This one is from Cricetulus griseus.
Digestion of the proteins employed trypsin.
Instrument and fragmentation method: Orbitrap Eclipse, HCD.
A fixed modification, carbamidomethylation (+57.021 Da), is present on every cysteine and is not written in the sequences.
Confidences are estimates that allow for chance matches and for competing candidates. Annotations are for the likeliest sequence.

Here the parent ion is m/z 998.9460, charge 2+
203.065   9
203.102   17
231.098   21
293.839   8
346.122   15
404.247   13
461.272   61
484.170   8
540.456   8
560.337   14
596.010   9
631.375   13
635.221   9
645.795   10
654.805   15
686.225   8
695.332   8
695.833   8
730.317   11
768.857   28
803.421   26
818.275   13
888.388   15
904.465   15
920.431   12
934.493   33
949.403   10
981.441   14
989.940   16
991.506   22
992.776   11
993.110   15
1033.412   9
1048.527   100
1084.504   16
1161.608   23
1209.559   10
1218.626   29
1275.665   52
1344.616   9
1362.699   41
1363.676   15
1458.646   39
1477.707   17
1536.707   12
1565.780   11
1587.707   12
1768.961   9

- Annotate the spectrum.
  404.247 → y4
461.272 → y5 +G
560.337 → y6 +V
631.375 → y7 +A
803.421 → y9 +GD
904.465 → y10 +T
991.506 → y11 +S
1048.527 → y12 +G
1161.608 → y13 +L
1218.626 → y14 +G
1275.665 → y15 +G
1362.699 → y16 +S
1477.707 → y17 +D
231.098 → b2 +TE
346.122 → b3 +D
635.221 → b6 +SSD
818.275 → b9-H2O
203.102 → a2
989.940 → precursor-H2O 2+
203.065 → int. DS

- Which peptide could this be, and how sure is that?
  TEDSSDSGGLGSTGDAVGGSLK, probability 0.99

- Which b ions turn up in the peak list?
  b2, b3 and b6.